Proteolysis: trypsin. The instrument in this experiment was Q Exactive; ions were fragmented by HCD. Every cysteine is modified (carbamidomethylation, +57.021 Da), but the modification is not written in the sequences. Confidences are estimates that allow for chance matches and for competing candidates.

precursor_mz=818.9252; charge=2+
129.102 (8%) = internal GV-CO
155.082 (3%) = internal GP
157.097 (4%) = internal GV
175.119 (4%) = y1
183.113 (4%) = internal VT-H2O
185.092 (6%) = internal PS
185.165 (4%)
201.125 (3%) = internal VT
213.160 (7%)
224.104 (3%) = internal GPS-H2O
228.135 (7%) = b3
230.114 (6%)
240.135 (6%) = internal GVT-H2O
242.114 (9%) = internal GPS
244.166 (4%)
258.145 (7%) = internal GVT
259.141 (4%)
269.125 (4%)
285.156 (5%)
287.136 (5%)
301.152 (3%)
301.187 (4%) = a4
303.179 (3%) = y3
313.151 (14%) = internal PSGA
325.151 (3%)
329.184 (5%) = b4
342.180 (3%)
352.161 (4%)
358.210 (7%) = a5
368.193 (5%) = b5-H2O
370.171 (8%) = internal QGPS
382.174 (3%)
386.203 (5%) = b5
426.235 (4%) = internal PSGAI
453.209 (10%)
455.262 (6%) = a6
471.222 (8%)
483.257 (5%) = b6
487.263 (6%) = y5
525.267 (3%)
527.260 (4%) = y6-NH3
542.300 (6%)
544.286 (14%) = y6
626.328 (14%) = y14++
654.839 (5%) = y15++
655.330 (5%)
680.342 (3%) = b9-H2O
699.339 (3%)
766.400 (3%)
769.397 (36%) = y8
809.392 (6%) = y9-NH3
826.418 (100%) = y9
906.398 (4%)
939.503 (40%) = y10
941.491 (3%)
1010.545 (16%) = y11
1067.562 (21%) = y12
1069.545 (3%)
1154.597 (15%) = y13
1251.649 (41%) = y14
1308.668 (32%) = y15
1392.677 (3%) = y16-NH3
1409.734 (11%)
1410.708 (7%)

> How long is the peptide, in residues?
It contains 19 residues.

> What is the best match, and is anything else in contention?
AGVTGPSGAIGPQGPSGAR (0.99)